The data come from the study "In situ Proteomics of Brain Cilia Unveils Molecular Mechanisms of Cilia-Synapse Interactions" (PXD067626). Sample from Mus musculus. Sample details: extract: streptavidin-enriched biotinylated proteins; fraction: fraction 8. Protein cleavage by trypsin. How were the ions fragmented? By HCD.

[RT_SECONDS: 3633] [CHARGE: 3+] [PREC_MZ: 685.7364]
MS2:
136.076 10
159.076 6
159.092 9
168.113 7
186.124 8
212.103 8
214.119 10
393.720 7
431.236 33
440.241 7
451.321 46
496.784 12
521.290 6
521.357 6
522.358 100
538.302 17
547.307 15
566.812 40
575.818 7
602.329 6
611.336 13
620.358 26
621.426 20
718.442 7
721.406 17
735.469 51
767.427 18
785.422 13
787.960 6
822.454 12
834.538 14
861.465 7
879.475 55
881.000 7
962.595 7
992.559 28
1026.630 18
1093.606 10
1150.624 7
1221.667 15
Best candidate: [TMTpro]-DTVTTGLTGAVNVAK[TMTpro]
Certainty: 99%
Modifications: a TMTpro tag on the N-terminus and a TMTpro tag on K15 | Chemical formula: C77[13C]14H157N19[15N]4O29 | Error: +0.2 ppm | Explained intensity: 64% | Protein: Perilipin-4 (Plin4, O88492) | Protein's organism: Mus musculus | Order not fixed by the main ion series: D1-T2
Peak annotations:
  451.32 y1
  522.36 y2
  621.43 y3
  735.47 y4
  834.54 y5
  962.60 y7
  521.29 b2
  620.36 b3
  721.41 b4
  822.45 b5
  879.48 b6
  992.56 b7
  1093.61 b8
  1150.62 b9
  1221.67 b10
  718.44 y4-NH3
  861.47 b6-H2O
  159.08 int. TG
  186.12 int. VN-CO
  214.12 int. VN